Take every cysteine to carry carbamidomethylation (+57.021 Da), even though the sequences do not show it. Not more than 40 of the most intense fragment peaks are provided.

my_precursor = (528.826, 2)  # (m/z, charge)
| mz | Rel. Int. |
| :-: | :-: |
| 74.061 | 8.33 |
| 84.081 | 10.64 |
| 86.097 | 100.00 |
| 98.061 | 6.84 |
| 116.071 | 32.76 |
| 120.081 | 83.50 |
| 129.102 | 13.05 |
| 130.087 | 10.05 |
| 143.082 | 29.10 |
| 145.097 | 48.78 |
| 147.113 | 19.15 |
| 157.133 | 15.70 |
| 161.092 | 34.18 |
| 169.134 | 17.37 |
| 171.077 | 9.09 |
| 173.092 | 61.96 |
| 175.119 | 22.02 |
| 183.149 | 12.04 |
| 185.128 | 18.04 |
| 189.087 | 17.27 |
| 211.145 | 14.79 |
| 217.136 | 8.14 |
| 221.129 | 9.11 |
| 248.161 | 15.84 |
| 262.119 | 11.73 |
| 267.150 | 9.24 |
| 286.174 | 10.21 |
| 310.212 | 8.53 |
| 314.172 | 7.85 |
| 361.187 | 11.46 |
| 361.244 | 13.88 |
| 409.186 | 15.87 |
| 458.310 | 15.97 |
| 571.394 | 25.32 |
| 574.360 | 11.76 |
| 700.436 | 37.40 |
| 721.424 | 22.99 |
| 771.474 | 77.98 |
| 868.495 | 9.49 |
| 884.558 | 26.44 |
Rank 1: TAIAELAVLR (almost certain, 99%)
PTMs: none; Formula: C47H85N13O14; Calculated monoisotopic mass: 1055.6339 Da; Explained intensity: 51%; Bonds covered: 6 of 9; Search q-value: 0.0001; Species: Caenorhabditis elegans; Order taken from the database: T1-A2, A7-L9
Fragment annotation: immonium L/I (86.10), y7 (771.47), b2 (173.09), a2 (145.10), y6 (700.44), y8 (884.56), y5 (571.39), y1 (175.12), int AI (185.13), y4 (458.31), int AI-CO (157.13), b3 (286.17), a1 (74.06), int IAE (314.17)
Another precursor seems to contribute: STFFNVLTK (2+, m/z 528.79): y1 (147.11), b2 (189.09), y2 (248.16), y3 (361.24), y5 (574.36), y6 (721.42), y7 (868.50)

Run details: Species listed for the study: Caenorhabditis elegans and Homo sapiens. Cleaved with trypsin. Acquired on Q Exactive HF with HCD.